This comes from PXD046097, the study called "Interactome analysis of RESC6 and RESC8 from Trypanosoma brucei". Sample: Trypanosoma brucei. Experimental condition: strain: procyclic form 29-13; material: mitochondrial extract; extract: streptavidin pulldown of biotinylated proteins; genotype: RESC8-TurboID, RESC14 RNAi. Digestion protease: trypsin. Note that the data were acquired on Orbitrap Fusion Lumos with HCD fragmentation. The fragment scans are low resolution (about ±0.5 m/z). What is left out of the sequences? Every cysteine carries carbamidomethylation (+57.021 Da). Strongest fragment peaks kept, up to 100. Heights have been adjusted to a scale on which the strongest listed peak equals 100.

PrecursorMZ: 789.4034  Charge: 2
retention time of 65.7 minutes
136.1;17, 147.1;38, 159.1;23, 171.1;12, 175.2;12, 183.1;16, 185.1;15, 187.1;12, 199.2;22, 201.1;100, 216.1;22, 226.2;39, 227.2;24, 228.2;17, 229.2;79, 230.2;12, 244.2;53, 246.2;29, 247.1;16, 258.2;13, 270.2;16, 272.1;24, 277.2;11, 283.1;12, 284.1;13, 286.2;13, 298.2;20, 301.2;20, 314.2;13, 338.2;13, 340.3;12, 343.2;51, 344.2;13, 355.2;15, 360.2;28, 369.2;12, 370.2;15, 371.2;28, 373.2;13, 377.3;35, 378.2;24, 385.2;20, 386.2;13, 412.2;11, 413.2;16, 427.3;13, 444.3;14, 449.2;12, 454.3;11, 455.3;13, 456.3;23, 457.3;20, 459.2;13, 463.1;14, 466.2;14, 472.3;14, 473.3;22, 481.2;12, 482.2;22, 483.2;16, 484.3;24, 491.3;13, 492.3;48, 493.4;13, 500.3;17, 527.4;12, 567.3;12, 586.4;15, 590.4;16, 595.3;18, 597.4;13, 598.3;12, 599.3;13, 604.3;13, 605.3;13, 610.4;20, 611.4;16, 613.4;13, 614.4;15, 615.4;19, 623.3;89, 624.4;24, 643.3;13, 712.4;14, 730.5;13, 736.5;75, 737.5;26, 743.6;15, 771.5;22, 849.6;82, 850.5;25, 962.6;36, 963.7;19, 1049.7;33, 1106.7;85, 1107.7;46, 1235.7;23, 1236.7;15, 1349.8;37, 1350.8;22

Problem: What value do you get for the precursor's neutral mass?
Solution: In daltons, 1576.792, from (m/z − 1.00728) × 2.

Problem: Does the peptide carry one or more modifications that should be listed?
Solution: No reportable modification.

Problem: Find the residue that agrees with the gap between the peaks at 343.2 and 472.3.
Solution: That is a gap of 129.1, so it matches glutamate (E) (residue mass 129.0).

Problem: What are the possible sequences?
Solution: VENEGSLLIMDMVK (99%)

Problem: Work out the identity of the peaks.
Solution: 147.1 -> y1, 246.2 -> y2, 377.3 -> y3, 492.3 -> y4, 623.3 -> y5, 736.5 -> y6, 849.6 -> y7, 962.6 -> y8, 1049.7 -> y9, 1106.7 -> y10, 1235.7 -> y11, 1349.8 -> y12, 229.2 -> b2, 343.2 -> b3, 472.3 -> b4, 360.2 -> y3-NH3, 454.3 -> b4-H2O, 455.3 -> b4-NH3, 599.3 -> b6-NH3, 712.4 -> b7-NH3, 201.1 -> a2, 444.3 -> a4, 493.4 -> y4 isotope, 624.4 -> y5 isotope, 737.5 -> y6 isotope, 850.5 -> y7 isotope, 963.7 -> y8 isotope, 1107.7 -> y10 isotope, 1236.7 -> y11 isotope, 1350.8 -> y12 isotope

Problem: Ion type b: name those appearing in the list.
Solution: b2, b3 and b4.

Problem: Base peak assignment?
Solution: The ion observed at m/z 201.1 is a2. It represents the first 2 residues (VE), charge 1+, minus CO.

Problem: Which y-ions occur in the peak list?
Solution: y1, y2, y3, y4, y5, y6, y7, y8, y9, y10, y11 and y12.

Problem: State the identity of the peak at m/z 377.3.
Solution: It is y3 at m/z 377.3: the last 3 residues (MVK), charge 1+.